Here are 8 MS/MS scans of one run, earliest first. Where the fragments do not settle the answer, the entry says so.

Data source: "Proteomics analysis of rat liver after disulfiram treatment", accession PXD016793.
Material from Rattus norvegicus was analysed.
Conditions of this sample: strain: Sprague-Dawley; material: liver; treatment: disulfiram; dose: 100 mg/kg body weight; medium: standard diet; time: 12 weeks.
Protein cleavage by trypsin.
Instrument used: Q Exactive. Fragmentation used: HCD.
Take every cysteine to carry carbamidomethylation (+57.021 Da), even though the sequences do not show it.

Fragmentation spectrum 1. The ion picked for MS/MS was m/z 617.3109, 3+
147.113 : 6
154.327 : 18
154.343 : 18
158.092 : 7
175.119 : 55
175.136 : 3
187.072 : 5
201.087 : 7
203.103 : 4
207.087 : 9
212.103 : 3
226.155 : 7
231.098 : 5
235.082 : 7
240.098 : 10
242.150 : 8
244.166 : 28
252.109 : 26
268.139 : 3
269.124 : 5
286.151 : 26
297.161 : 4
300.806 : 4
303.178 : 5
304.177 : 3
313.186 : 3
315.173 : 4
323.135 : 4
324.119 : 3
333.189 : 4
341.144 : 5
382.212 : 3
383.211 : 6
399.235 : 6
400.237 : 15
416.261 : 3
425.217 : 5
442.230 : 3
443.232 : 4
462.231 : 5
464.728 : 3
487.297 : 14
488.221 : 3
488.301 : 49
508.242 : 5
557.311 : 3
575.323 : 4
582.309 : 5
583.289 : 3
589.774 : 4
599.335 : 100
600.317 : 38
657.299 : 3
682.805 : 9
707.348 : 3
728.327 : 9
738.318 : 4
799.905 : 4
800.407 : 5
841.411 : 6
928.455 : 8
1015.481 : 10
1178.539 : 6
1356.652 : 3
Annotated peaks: 147.113 = y1, 244.166 = y2, 799.905 = y14^2, 252.109 = b2, 707.348 = b7, 226.155 = y2-18, 235.082 = b2-17, 657.299 = b12-17^2, 800.407 = y14^2 13C
Sequence: HNPTVTGHQEQTYLPK
Assignment confidence: 90%
Lower-ranked matches: none
Mass error: -0.5 ppm; Intensity explained: 14%; Precursor neutral mass: 1848.911 Da

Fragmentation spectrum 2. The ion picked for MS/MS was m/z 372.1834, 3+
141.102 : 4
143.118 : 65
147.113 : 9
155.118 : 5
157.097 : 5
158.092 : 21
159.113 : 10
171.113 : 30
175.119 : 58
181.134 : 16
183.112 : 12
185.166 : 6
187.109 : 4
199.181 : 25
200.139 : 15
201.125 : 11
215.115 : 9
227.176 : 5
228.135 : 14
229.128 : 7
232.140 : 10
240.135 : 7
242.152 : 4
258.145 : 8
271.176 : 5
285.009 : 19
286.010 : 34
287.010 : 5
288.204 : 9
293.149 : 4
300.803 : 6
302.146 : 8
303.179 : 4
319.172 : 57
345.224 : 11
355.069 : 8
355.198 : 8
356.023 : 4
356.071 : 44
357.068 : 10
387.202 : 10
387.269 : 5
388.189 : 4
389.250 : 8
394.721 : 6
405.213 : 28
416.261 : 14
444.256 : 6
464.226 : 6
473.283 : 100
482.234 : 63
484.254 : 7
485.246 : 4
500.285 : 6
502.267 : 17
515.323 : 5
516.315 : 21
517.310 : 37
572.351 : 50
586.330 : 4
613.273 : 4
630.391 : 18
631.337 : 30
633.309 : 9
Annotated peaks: 175.119 = y1, 232.140 = y2, 319.172 = y3, 482.234 = y4, 613.273 = y5, 258.145 = b2, 405.213 = b3, 502.267 = b4, 633.309 = b5, 158.092 = y1-17, 215.115 = y2-17, 302.146 = y3-17, 464.226 = y4-18, 240.135 = b2-18, 387.202 = b3-18, 388.189 = b3-17, 484.254 = b4-18
Sequence: KEFPMYSGR
Assignment confidence: 99%
Lower-ranked matches: none
Mass error: +0.6 ppm; Intensity explained: 31%; Precursor neutral mass: 1113.528 Da

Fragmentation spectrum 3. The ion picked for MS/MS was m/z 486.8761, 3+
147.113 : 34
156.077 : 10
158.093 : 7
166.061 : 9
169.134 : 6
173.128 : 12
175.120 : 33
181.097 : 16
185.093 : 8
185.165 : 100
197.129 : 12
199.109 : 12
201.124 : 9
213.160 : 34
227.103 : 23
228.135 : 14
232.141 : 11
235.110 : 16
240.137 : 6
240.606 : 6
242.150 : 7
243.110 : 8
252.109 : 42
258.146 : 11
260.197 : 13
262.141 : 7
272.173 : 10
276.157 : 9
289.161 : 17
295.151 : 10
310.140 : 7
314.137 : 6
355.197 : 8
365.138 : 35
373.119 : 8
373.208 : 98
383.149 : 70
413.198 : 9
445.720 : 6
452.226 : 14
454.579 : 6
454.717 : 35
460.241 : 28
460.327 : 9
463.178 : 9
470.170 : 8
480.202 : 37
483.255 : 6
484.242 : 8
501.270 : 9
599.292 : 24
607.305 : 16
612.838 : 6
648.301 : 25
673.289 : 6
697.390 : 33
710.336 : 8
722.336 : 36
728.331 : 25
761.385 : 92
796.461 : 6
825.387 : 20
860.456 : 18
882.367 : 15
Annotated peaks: 147.113 = y1, 276.157 = y2, 373.208 = y3, 460.241 = y4, 607.305 = y5, 722.336 = y6, 882.367 = y7, 252.109 = b2, 383.149 = b3, 480.202 = b4, 240.606 = b4^2, 258.146 = y2-18, 355.197 = y3-18, 295.151 = y5-18^2, 365.138 = b3-18, 463.178 = b4-17, 314.137 = internal-SPE, 373.119 = internal-PCD, 470.170 = internal-PPCD
Sequence: HNMPPCDFSPEK
Assignment confidence: 99%
Lower-ranked matches: none
Mass error: -0.2 ppm; Intensity explained: 38%; Precursor neutral mass: 1457.606 Da
Probably co-isolated: LVLM[Oxidation]QPEK, charge 2, m/z 487.27; its peaks: 213.160 = b2, 501.270 = y4, 648.301 = y5, 761.385 = y6, 860.456 = y7

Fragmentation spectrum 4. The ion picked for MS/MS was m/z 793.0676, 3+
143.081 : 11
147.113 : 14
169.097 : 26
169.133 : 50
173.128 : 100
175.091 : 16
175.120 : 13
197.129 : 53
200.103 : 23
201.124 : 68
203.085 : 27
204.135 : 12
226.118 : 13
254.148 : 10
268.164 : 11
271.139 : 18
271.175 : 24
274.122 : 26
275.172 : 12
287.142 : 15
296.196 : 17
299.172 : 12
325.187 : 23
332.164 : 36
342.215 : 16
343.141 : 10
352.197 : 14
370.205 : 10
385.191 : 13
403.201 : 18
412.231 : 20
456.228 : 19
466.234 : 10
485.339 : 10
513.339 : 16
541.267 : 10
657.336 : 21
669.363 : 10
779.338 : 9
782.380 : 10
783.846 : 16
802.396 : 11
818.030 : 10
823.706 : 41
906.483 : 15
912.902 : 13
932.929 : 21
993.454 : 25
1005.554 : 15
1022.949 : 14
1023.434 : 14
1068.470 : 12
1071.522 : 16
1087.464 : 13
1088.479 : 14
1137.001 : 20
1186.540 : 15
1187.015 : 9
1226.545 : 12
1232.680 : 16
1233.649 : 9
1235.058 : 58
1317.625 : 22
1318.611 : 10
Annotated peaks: 147.113 = y1, 657.336 = y5, 932.929 = y16^2, 513.339 = b5, 1071.522 = y9-17, 1186.540 = y10-17
Sequence: KLSAIPVSAFCDSESKPHFEK
Assignment confidence: 60%
Lower-ranked matches: other [40%]
Precursor neutral mass: 2376.181 Da

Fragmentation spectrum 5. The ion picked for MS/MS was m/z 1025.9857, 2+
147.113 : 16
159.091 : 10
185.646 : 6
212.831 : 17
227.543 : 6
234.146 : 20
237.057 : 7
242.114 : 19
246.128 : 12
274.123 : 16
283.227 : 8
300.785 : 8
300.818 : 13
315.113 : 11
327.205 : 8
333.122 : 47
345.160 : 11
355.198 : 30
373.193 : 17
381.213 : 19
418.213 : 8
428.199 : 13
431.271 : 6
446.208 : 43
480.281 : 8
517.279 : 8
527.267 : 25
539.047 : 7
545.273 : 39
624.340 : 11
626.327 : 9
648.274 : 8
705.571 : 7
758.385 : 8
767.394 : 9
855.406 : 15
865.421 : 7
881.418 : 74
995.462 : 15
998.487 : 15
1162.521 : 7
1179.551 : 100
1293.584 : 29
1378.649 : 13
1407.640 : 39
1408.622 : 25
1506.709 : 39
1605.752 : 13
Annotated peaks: 147.113 = y1, 234.146 = y2, 381.213 = y3, 480.281 = y4, 624.340 = y6, 881.418 = y8, 995.462 = y9, 1179.551 = y11, 1293.584 = y12, 1407.640 = y13, 1506.709 = y14, 1605.752 = y15, 333.122 = b3, 446.208 = b4, 545.273 = b5, 758.385 = b7, 1162.521 = y11-17, 315.113 = b3-18, 428.199 = b4-18, 527.267 = b5-18, 626.327 = b6-18, 855.406 = b8-17, 418.213 = a4, 517.279 = a5, 246.128 = internal-CL-28, 274.123 = internal-CL, 345.160 = internal-ACL, 373.193 = internal-CLV
Sequence: TACLVVNNPSNPCGSVFSK
Assignment confidence: 99%
Lower-ranked matches: none
Mass error: -2.1 ppm; Intensity explained: 75%; Precursor neutral mass: 2049.957 Da

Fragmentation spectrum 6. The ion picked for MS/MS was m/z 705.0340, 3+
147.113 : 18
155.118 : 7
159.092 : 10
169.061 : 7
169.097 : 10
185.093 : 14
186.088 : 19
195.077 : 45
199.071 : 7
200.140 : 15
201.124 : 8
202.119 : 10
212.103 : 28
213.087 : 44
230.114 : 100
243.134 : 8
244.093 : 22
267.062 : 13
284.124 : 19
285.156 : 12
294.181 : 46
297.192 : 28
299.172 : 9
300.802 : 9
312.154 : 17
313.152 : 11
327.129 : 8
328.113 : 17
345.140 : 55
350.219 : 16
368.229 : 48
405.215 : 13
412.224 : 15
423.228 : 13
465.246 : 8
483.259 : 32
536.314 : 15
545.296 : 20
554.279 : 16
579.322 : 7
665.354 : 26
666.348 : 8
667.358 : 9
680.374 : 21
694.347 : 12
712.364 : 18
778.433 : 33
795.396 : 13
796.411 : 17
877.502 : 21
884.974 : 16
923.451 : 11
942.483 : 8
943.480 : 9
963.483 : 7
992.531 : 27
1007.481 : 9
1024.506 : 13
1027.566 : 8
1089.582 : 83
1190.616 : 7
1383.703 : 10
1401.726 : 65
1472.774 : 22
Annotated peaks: 147.113 = y1, 294.181 = y2, 423.228 = y3, 665.354 = y5, 778.433 = y6, 877.502 = y7, 992.531 = y8, 1089.582 = y9, 545.296 = y9^2, 1401.726 = y12, 1472.774 = y13, 884.974 = y16^2, 942.483 = y17^2, 230.114 = b2, 345.140 = b3, 712.364 = b7, 405.215 = b8^2, 923.451 = b9, 1024.506 = b10, 1383.703 = y12-18, 212.103 = b2-18, 213.087 = b2-17, 327.129 = b3-18, 328.113 = b3-17, 694.347 = b7-18, 1007.481 = b10-17, 202.119 = a2, 169.097 = internal-PA, 200.140 = internal-AK, 243.134 = internal-LE, 244.093 = internal-QD, 284.124 = internal-DPA, 297.192 = internal-PAK, 312.154 = internal-PDV, 313.152 = internal-PNT, 368.229 = internal-PAKA, 554.279 = internal-PDVLE, 579.322 = internal-PAKAPN
Sequence: TQDPAKAPNTPDVLEIEFK
Assignment confidence: 99%
Lower-ranked matches: none
Mass error: +3.0 ppm; Intensity explained: 73%; Precursor neutral mass: 2112.080 Da

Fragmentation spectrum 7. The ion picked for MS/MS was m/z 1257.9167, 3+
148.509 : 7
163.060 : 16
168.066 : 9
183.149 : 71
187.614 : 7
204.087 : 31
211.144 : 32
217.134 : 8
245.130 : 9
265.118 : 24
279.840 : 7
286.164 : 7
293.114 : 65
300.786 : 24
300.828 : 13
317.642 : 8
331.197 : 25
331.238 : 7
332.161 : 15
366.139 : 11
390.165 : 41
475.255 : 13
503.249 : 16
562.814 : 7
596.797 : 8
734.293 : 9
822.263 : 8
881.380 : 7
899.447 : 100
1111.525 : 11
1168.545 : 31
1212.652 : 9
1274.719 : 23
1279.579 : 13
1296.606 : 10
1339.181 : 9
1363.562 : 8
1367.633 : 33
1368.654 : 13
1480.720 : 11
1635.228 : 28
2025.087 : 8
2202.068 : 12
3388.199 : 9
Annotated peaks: 331.197 = y3, 899.447 = y8, 1111.525 = y10, 1168.545 = y11, 1296.606 = y12, 1367.633 = y13, 1480.720 = y14, 2202.068 = y21, 1635.228 = y31^2, 293.114 = b2, 390.165 = b3, 503.249 = b4, 1279.579 = y12-17, 265.118 = a2, 475.255 = a4, 183.149 = internal-PI-28, 211.144 = internal-PI, 217.134 = internal-PF-28, 245.130 = internal-PF, 332.161 = internal-PFS
Sequence: YEPIPFSASM[Oxidation]NESTPTGITDHIAQGPDPNLEDSPK
Assignment confidence: 90%
Lower-ranked matches: none
Mass error: +0.7 ppm; Intensity explained: 68%; Precursor neutral mass: 3770.728 Da

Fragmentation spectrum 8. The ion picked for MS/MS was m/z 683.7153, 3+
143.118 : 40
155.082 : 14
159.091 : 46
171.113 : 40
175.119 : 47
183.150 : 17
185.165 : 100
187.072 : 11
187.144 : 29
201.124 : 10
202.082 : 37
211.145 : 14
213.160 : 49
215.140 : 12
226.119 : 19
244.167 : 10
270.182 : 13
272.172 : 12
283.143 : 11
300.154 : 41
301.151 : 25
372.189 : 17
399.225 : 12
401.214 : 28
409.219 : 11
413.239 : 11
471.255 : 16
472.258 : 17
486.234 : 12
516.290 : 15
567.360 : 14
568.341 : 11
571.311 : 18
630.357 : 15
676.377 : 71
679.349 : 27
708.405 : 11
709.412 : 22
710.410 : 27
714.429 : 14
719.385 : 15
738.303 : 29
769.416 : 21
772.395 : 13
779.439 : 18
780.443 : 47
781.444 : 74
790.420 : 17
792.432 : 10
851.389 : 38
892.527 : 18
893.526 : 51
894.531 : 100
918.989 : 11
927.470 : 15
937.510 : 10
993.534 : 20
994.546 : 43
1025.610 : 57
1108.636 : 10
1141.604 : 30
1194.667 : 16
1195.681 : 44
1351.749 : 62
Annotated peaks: 175.119 = y1, 401.214 = y3, 630.357 = y5, 937.510 = y8, 994.546 = y9, 1141.604 = y10, 571.311 = y10^2, 1351.749 = y12, 676.377 = y12^2, 769.416 = y13^2, 918.989 = y16^2, 213.160 = b2, 270.182 = b3, 399.225 = b4, 185.165 = a2, 300.154 = internal-LGE, 409.219 = internal-GHLT, 413.239 = internal-LGEL, 472.258 = internal-PLFGG, 486.234 = internal-GELW, 159.091 = Imm-W
Sequence: VLGELWPLFGGHLTKPER
Assignment confidence: 99%
Lower-ranked matches: none
Mass error: +1.6 ppm; Intensity explained: 39%; Precursor neutral mass: 2048.124 Da